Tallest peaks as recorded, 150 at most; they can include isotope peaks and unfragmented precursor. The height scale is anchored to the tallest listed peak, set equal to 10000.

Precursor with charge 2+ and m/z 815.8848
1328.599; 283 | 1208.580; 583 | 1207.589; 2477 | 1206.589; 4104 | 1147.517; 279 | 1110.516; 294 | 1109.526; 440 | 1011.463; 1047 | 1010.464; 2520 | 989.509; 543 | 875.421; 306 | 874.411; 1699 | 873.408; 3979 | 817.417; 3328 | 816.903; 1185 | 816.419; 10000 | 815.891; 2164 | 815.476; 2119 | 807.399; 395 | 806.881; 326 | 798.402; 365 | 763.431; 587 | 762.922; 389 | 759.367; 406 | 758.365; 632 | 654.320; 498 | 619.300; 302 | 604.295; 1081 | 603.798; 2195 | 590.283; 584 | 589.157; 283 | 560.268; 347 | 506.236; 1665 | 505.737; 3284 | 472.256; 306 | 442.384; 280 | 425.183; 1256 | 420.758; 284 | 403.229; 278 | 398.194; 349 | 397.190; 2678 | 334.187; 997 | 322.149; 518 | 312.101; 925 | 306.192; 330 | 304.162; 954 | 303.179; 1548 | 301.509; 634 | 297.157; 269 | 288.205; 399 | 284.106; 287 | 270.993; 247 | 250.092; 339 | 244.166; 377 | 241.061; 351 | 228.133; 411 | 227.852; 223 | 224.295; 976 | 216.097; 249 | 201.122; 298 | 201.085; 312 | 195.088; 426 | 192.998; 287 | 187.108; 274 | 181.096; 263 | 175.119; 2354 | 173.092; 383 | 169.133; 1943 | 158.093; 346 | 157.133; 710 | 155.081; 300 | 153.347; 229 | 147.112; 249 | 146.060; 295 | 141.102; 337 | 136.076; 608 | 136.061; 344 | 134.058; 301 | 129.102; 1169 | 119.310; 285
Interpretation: C(pyrocam)PAIPVHGPEGTEQR (likely)
Measured neutral mass: 1629.755 Da
Fragment ions: 155.081 internal GP; 158.093 y1-NH3; 175.119 y1; 195.088 internal HG; 241.061 b2; 284.106 a3; 303.179 y2; 312.101 b3; 334.187 internal PVH; 397.190 a4; 398.194 a4+i; 425.183 b4; 505.737 y9²⁺; 506.236 y9²⁺+i; 590.283 y5; 603.798 y11²⁺; 604.295 y11²⁺+i; 758.365 b7; 759.367 b7+i; 806.881 precursor-H2O²⁺; 815.891 precursor²⁺; 873.408 y8; 874.411 y8+i; 875.421 y8+2i; 1010.464 y9; 1011.463 y9+i; 1109.526 y10; 1206.589 y11; 1207.589 y11+i; 1328.599 b13

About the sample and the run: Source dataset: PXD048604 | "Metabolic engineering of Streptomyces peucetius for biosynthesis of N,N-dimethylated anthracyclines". Sample organism: Streptomyces peucetius subsp. caesius. Peptides were generated by digestion with trypsin. Spectra from Q Exactive HF, fragmentation method HCD.